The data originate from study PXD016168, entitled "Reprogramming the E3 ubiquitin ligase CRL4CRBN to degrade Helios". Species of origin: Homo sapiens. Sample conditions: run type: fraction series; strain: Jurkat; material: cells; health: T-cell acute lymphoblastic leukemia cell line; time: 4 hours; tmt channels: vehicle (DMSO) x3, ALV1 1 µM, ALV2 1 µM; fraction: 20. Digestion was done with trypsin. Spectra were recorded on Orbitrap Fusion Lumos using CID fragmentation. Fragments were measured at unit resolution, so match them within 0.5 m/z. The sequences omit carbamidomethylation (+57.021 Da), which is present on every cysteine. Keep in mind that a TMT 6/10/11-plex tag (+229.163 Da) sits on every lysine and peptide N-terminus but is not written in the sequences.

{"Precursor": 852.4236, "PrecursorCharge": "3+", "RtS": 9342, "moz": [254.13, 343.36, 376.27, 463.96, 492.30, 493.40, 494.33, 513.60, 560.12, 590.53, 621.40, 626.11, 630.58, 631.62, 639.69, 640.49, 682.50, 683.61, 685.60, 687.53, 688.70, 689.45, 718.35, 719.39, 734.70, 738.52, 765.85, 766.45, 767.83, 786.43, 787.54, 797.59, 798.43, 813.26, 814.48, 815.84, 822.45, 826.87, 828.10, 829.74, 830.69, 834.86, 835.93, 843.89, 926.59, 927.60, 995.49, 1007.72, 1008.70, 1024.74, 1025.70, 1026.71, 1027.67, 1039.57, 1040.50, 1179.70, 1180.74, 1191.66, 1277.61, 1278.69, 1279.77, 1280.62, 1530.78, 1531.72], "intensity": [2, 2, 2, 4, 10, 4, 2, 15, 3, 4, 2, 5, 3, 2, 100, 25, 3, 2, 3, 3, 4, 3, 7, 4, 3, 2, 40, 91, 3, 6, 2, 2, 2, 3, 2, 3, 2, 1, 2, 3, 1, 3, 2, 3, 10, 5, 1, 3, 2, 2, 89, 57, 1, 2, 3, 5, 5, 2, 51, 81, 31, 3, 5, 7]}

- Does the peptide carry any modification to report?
  Yes, the peptide carries oxidation on M14.

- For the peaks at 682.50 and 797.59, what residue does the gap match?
  It works out to 115.09, which fits aspartate (D) (residue mass 115.03).

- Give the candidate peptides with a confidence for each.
  IPLEDEVPGVPGEM(+15.99)EPEPGYR
Posterior probability: 99%

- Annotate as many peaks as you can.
  492.30  y4
621.40  y5
718.35  y6
1277.61  y11
1530.78  y14
765.85  y14^2+
343.36  b1
682.50  b4
797.59  b5
926.59  b6
1025.70  b7
513.60  b7^2+
1179.70  b9
1278.69  b10
639.69  y11^2+ or b10^2+
493.40  y4 iso1
683.61  b4 iso1
719.39  y6 iso1
927.60  b6 iso1
1026.71  b7 iso1
1279.77  b10 iso1